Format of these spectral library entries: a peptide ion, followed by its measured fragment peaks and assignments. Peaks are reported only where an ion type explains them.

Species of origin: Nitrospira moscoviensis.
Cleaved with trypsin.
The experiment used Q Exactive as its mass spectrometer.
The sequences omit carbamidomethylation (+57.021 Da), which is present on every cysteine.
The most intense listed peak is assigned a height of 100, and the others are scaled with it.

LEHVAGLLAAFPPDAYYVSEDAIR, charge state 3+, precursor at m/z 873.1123
185.127 11 int(LA)
187.070 11 int(DA)
215.138 15 a2
240.132 25 b4++
245.126 10 int(FP)
284.121 17 int(PDA)
288.201 15 y2
300.153 14 int(DAI)
310.139 26 int(PPD)
316.147 11 int(VSE)
359.239 23 y3
380.190 19 b3
381.176 17 int(PPDA)
550.293 13 b5
690.341 30 y6
720.398 47 b7
748.353 100 y13++
789.404 28 y7
904.514 39 b9
952.459 46 y8
975.553 31 b10
1122.620 14 b11
1186.565 23 y10
1398.646 55 y12
1495.692 48 y13
Assignment confidence: near certain

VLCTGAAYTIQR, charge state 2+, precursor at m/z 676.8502
101.071 19 immonium Q
112.087 18 immonium R-NH3
133.043 100 immonium C(cam)
136.075 32 immonium Y
175.118 61 y1
185.164 62 a2
213.159 48 b2
373.188 18 b3
517.309 27 y4
680.361 32 y5
751.405 27 y6
879.453 53 y8
980.498 67 y9
1140.520 49 y10
Assignment confidence: near certain

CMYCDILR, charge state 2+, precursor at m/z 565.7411
86.097 49 immonium L/I
133.042 9 a1
136.075 100 immonium Y
175.118 29 y1
288.201 13 y2
324.101 9 int(YC)
516.309 12 y4
676.336 34 y5
839.406 10 y6
Assignment confidence: near certain